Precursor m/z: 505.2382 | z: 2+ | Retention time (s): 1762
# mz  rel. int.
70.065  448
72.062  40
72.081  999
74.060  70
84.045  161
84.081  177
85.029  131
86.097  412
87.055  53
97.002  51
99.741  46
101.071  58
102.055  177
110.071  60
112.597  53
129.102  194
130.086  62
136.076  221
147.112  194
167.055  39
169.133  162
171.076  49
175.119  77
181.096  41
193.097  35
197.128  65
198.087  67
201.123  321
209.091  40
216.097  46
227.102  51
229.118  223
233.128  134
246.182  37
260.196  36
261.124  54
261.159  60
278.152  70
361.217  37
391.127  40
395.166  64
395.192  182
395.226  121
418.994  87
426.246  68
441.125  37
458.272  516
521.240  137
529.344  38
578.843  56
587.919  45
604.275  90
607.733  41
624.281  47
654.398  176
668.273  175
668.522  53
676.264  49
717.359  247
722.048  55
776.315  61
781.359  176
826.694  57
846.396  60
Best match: VEIM[+15.9949]NEMK, probability 0.99
PTMs: oxidation on M4; Molecular formula: C41H72N10O15S2; Calculated monoisotopic mass: 1008.4620 Da; Explained intensity: 51%; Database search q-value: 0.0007; Observed mass: 1008.462 Da; Residues the ladder does not order: V1-E2, N5-E6
Interpreted peaks: 72.08 = V immonium | 86.10 = L/I immonium | 201.12 = a2 | 717.36 = y6-CH4SO | 229.12 = b2 | 129.10 = y1-H2O | 147.11 = y1 | 84.08 = K-NH3 immonium | 102.06 = E immonium | 781.36 = y6 | 668.27 = y5 | 84.05 = E-H2O immonium | 521.24 = y4 | 604.28 = y5-CH4SO | 278.15 = y2 | 130.09 = y1-NH3 | 846.40 = y7-CH4SO | 261.12 = y4²⁺ | 87.06 = N immonium | 391.13 = int(M[+15.9949]NE)

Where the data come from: Sample species: Schistosoma mansoni. Sample conditions: material: esophageal fragment of adult worm; time: adult, 45 days after mouse infection. Digestion enzyme: trypsin. The measurements were made on Q Exactive HF.